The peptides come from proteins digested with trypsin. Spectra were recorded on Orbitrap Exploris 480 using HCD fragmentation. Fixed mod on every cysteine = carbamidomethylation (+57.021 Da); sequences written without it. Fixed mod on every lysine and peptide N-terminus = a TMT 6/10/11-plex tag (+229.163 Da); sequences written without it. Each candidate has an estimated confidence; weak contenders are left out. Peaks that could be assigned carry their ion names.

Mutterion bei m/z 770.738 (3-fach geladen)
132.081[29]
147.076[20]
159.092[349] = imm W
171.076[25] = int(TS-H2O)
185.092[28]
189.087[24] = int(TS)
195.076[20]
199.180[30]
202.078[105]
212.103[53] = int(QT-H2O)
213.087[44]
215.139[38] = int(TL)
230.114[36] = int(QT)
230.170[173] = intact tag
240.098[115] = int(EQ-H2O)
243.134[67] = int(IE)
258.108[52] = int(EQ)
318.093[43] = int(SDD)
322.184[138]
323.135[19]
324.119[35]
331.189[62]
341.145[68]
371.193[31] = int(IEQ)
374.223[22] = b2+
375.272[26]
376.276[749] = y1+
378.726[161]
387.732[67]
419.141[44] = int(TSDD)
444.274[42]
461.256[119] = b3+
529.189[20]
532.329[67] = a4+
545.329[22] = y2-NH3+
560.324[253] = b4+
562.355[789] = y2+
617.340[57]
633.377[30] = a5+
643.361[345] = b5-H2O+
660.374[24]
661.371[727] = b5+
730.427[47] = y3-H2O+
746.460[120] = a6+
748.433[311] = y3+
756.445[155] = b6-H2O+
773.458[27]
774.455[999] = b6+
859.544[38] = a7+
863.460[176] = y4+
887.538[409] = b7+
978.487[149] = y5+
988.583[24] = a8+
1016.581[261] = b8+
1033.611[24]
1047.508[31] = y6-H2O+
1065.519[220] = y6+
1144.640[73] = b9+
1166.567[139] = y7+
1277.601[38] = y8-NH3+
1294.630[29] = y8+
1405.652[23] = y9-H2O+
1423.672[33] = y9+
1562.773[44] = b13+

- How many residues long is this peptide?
  Residue count: 16.

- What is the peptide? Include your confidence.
    GSSVTLIEQTSDDWWK - very strong, 99%

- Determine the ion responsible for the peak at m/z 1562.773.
  mz=1562.773; ion=b13+; description=the first 13 residues (GSSVTLIEQTSDD), charge 1+